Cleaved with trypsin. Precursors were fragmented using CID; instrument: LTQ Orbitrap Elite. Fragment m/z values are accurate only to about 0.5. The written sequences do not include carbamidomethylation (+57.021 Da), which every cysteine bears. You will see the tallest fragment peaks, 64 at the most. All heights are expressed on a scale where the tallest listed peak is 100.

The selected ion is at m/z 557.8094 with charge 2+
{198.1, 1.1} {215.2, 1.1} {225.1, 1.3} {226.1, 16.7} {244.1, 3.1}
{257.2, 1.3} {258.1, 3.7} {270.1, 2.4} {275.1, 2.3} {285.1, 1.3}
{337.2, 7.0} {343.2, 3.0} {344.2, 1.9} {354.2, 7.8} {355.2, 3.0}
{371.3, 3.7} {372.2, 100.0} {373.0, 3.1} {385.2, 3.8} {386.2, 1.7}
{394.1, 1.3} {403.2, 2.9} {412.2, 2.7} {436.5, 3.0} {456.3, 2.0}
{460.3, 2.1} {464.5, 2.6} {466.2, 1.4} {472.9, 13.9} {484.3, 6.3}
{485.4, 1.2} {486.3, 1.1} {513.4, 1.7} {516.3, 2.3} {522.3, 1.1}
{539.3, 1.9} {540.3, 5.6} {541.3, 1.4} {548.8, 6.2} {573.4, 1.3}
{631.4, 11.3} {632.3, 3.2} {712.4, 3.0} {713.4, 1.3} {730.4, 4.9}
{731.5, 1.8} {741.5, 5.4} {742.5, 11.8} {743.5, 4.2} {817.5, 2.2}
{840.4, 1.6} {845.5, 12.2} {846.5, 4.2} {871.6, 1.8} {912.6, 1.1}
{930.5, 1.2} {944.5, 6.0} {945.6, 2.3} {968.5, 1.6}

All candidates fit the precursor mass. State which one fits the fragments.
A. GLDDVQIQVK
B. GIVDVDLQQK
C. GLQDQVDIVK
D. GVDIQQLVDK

Answer: B

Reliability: 0.99
Fragment ions:
* 275.1 = y2
* 403.2 = y3
* 516.3 = y4
* 631.4 = y5
* 730.4 = y6
* 845.5 = y7
* 944.5 = y8
* 472.9 = y8^2
* 270.1 = b3
* 385.2 = b4
* 484.3 = b5
* 968.5 = b9
* 258.1 = y2-NH3
* 485.4 = b5 iso1
* 632.3 = y5 iso1
* 731.5 = y6 iso1
* 846.5 = y7 iso1
* 945.6 = y8 iso1